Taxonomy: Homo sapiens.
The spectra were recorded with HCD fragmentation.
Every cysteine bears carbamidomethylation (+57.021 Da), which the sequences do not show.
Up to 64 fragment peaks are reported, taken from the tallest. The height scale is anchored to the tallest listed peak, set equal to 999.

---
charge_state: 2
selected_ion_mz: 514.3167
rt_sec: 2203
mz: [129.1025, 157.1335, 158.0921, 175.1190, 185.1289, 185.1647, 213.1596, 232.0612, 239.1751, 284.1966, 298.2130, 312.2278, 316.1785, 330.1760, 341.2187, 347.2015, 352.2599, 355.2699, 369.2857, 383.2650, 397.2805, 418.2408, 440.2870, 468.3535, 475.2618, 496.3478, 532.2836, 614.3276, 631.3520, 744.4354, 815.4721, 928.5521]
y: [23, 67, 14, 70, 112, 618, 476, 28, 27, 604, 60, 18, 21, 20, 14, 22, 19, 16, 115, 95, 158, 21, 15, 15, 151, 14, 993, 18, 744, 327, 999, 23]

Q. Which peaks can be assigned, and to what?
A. internal IA-CO (157.13); y1-NH3 (158.09); y1 (175.12); internal IA (185.13); a2 (185.16); b2 (213.16); b3 (284.20); internal IAL (298.21); y7^2 (316.18); y3-NH3 (330.18); internal ALVG (341.22); y3 (347.20); a4 (369.29); b4 (397.28); y4 (418.24); a5 (468.35); y5 (475.26); b5 (496.35); y6 (532.28); y7-NH3 (614.33); y7 (631.35); y8 (744.44); y9 (815.47); y10 (928.55)

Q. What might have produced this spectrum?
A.
1. VIALVGGATAR, near certain, 99%

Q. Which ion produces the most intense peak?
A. The signal at m/z 815.4721 corresponds to y9, namely the last 9 residues (ALVGGATAR), charge 1+.

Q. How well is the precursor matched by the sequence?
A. The calculated m/z comes out at 514.3166, for an error of +0.3 ppm.